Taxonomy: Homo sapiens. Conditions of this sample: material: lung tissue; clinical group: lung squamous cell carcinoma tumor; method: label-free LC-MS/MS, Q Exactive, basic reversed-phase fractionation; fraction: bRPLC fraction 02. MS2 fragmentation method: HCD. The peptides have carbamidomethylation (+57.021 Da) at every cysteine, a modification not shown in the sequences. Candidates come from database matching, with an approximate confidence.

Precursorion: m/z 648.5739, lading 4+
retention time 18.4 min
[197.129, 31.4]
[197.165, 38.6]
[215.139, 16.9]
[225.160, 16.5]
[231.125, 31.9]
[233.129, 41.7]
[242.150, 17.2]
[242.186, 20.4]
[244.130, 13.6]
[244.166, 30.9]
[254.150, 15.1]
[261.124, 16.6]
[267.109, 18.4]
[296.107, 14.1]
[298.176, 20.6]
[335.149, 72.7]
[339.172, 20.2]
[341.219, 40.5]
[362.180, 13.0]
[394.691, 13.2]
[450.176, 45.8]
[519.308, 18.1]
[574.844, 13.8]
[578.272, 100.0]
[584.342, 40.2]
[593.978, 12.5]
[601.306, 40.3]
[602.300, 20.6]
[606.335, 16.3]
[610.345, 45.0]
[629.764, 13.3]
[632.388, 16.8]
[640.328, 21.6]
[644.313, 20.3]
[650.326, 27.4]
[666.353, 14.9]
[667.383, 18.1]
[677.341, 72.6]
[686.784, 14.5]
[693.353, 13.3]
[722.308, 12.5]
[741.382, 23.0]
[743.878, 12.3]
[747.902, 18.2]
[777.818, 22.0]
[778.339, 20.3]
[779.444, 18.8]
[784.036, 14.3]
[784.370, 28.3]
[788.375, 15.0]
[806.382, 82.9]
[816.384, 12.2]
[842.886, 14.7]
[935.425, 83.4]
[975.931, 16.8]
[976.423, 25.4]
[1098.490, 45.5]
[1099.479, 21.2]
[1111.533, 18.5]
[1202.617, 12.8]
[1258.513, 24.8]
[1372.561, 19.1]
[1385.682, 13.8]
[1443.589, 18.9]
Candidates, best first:
  KLTGIKHELQANCYEEVKDRC	99%
Mods: only the fixed ones
Calculated monoisotopic mass: 2590.2632 Da
Mass error: +1.3 ppm
Backbone bonds with an ion: 12 of 20
Protein match: Cofilin-1 (CFL1, P23528)
Position in protein: 127-147
Taxon: Homo sapiens
Order not shown by the fragments: K1-L2, T3-K6, H7-Q10, R20-C21
What each peak is:
[197.129, 31.4] [internal LT-18]
[197.165, 38.6] [unknown]
[215.139, 16.9] [internal LT]
[225.160, 16.5] [b(2)-17]
[231.125, 31.9] [unknown]
[233.129, 41.7] [unknown]
[242.150, 17.2] [internal LQ]
[242.186, 20.4] [b(2)]
[244.130, 13.6] [internal KD]
[244.166, 30.9] [unknown]
[254.150, 15.1] [unknown]
[261.124, 16.6] [unknown]
[267.109, 18.4] [internal HE]
[296.107, 14.1] [unknown]
[298.176, 20.6] [unknown]
[335.149, 72.7] [y(2)]
[339.172, 20.2] [y(5)^2]
[341.219, 40.5] [unknown]
[362.180, 13.0] [unknown]
[394.691, 13.2] [y(6)-18^2]
[450.176, 45.8] [y(3)]
[519.308, 18.1] [unknown]
[574.844, 13.8] [b(10)^2]
[578.272, 100.0] [y(4)]
[584.342, 40.2] [unknown]
[593.978, 12.5] [unknown]
[601.306, 40.3] [unknown]
[602.300, 20.6] [unknown]
[606.335, 16.3] [unknown]
[610.345, 45.0] [unknown]
[629.764, 13.3] [y(9)^2]
[632.388, 16.8] [unknown]
[640.328, 21.6] [unknown]
[644.313, 20.3] [precursor-17^4]
[650.326, 27.4] [unknown]
[666.353, 14.9] [unknown]
[667.383, 18.1] [b(12)^2]
[677.341, 72.6] [y(5)]
[686.784, 14.5] [y(10)^2]
[693.353, 13.3] [unknown]
[722.308, 12.5] [y(11)^2]
[741.382, 23.0] [unknown]
[743.878, 12.3] [unknown]
[747.902, 18.2] [unknown]
[777.818, 22.0] [y(12)-17^2]
[778.339, 20.3] [unknown]
[779.444, 18.8] [unknown]
[784.036, 14.3] [y(19)^3]
[784.370, 28.3] [y(19)^3 isotope]
[788.375, 15.0] [y(6)-18]
[806.382, 82.9] [y(6)]
[816.384, 12.2] [unknown]
[842.886, 14.7] [unknown]
[935.425, 83.4] [y(7)]
[975.931, 16.8] [y(15)^2]
[976.423, 25.4] [unknown]
[1098.490, 45.5] [y(8)]
[1099.479, 21.2] [unknown]
[1111.533, 18.5] [unknown]
[1202.617, 12.8] [unknown]
[1258.513, 24.8] [y(9)]
[1372.561, 19.1] [y(10)]
[1385.682, 13.8] [unknown]
[1443.589, 18.9] [y(11)]